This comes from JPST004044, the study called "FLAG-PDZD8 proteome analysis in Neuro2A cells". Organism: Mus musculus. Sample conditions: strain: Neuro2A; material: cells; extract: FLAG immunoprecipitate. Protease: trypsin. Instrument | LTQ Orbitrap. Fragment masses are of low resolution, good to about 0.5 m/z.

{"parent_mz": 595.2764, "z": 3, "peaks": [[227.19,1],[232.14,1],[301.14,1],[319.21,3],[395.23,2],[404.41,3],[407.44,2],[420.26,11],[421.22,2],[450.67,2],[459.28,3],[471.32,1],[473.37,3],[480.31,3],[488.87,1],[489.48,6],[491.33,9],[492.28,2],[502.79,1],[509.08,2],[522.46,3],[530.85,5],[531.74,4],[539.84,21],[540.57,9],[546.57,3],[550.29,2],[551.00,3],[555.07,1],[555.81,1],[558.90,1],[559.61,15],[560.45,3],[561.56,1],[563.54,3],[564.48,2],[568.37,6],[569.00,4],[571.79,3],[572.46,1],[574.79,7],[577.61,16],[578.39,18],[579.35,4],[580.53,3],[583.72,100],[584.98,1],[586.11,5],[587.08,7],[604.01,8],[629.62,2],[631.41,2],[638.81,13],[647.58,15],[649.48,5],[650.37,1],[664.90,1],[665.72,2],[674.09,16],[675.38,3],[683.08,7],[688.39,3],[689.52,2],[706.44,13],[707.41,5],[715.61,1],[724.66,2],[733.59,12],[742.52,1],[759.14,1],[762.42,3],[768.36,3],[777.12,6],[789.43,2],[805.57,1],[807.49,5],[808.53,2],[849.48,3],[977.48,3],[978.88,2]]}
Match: [Carbamidomethyl]-SRTGSESSQTGASATSGR - 0.60; or SRTGSE[Carbamidomethyl]SSQTGASATSGR - 0.05
Too few site-determining ions to place the modification firmly.
Observed mass: 1782.807 Da
Marked peaks, taking the likeliest candidate: 319.21 -> y3 | 404.41 -> y9(2+) | 420.26 -> y4 | 421.22 -> y4 isotope | 459.28 -> b4 | 473.37 -> y5-H2O | 489.48 -> b9(2+) | 491.33 -> y5 | 492.28 -> y5 isotope | 539.84 -> b10(2+) | 559.61 -> b11-H2O(2+) | 568.37 -> b11(2+) | 578.39 -> y6 | 579.35 -> y6 isotope | 604.01 -> b12(2+) | 647.58 -> b13(2+) | 649.48 -> y7 | 650.37 -> y7 isotope | 674.09 -> b14-H2O(2+) | 675.38 -> b6 | 688.39 -> y8-H2O | 689.52 -> y8-H2O isotope | 706.44 -> y8 | 707.41 -> y8 isotope | 733.59 -> b15(2+) or y16-H2O(2+) | 762.42 -> b7 | 777.12 -> b16(2+) | 807.49 -> y9 | 808.53 -> y9 isotope | 849.48 -> b8 | 977.48 -> b9